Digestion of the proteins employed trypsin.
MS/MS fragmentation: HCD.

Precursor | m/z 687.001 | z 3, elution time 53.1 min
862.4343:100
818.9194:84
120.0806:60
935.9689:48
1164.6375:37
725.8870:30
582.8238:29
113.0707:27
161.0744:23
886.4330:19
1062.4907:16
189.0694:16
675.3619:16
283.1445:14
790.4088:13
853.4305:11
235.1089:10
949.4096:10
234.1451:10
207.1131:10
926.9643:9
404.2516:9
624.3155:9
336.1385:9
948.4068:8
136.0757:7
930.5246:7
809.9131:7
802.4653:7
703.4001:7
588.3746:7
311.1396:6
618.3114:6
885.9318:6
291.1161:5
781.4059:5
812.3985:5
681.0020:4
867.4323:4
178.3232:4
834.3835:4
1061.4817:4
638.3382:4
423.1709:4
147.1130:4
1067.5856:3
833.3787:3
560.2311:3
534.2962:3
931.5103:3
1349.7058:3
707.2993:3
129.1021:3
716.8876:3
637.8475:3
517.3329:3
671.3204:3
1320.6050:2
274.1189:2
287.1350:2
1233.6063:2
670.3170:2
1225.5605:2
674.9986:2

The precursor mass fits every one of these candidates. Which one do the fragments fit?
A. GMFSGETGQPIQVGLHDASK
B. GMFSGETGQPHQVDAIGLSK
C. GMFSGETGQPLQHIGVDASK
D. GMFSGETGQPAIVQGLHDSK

Choice B (GMFSGETGQPHQVDAIGLSK). Totals of matched b and y ions: 16 for A, 21 for B, 16 for C and 16 for D.

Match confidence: confident, 99%
Annotation:
147.1130	y1
234.1451	y2
404.2516	y4
517.3329	y5
588.3746	y6
703.4001	y7
802.4653	y8
930.5246	y9
1067.5856	y10
534.2962	y10 2+
1164.6375	y11
582.8238	y11 2+
675.3619	y13 2+
725.8870	y14 2+
790.4088	y15 2+
818.9194	y16 2+
862.4343	y17 2+
935.9689	y18 2+
624.3155	y18 3+
189.0694	b2
336.1385	b3
423.1709	b4
129.1021	y1-H2O
637.8475	y12-H2O 2+
638.3382	y12-NH3 2+
716.8876	y14-H2O 2+
781.4059	y15-H2O 2+
809.9131	y16-H2O 2+
853.4305	y17-H2O 2+
926.9643	y18-H2O 2+
161.0744	a2
681.0020	parent-H2O 3+
207.1131	FS-CO internal
235.1089	FS internal
287.1350	TGQ internal
120.0806	imm(F)